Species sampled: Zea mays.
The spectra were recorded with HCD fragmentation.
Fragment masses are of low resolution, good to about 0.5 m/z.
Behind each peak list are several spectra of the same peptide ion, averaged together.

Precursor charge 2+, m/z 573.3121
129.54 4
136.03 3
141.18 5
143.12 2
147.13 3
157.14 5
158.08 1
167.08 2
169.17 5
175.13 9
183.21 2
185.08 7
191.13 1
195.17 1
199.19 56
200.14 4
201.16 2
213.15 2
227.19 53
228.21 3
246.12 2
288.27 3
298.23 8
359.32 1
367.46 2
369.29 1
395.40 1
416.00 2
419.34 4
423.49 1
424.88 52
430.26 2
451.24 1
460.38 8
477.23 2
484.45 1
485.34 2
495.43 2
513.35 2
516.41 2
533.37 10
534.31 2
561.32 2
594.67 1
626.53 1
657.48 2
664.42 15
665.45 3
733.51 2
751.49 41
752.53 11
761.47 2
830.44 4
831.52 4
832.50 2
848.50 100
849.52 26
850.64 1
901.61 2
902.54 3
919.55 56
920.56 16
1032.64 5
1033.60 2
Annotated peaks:
mz,ion
175.13,y(1) +R
288.27,y(2) +L
419.34,y(3) +M
533.37,y(4) +N
664.42,y(5) +M
751.49,y(6) +S
848.50,y(7) +P
424.88,y(7)²⁺
919.55,y(8) +A
460.38,y(8)²⁺
1032.64,y(9) +L
227.19,b(2) +LL
298.23,b(3) +A
157.14,y(1)-H2O
516.41,y(4)-NH3
733.51,y(6)-H2O
830.44,y(7)-H2O
901.61,y(8)-H2O
902.54,y(8)-NH3
199.19,a(2)
534.31,y(4)+i
665.45,y(5)+i
752.53,y(6)+i
849.52,y(7)+i
920.56,y(8)+i
1033.60,y(9)+i
Peptide matches: {"LLAPSMNMLR": "99%"}
Mods: none; Molecular formula: C49H88N14O13S2; Calculated mass: 1144.6097 Da; Matched intensity: 86%; Bonds covered: 9 of 9; Order not fixed by the main ion series: none